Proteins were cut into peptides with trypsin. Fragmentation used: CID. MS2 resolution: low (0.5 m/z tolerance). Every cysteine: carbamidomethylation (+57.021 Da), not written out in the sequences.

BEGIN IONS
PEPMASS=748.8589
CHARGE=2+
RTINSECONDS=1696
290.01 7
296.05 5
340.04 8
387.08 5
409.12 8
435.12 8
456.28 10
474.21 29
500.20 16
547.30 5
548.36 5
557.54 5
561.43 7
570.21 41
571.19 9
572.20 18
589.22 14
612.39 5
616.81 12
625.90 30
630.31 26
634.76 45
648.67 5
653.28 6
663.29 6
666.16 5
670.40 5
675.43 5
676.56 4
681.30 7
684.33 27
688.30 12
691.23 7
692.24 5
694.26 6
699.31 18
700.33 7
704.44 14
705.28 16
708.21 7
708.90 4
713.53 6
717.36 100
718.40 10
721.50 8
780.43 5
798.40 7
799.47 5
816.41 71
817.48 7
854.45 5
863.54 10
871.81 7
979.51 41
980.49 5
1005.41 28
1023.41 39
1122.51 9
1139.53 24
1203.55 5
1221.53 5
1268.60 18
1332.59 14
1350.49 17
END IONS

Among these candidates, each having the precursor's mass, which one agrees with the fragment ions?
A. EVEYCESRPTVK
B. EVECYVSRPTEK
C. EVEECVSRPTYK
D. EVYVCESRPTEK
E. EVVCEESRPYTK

Select B (EVECYVSRPTEK).

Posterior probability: 0.99
Peaks accounted for:
b3-H2O 340.04
y4-H2O 456.28
y4 474.21
b4-H2O 500.20
y9²⁺ 570.21
y5-H2O 612.39
y10-H2O²⁺ 625.90
y5 630.31
y10²⁺ 634.76
a5 653.28
b5-H2O 663.29
b5 681.30
y11²⁺ 684.33
y6-H2O 699.31
y6 717.36
y6 isotope 718.40
b6 780.43
y7-H2O 798.40
y7 816.41
y7 isotope 817.48
y8 979.51
y8 isotope 980.49
b8-H2O 1005.41
b8 1023.41
y9-NH3 1122.51
y9 1139.53
b10-H2O 1203.55
b10 1221.53
y10 1268.60
b11-H2O 1332.59
b11 1350.49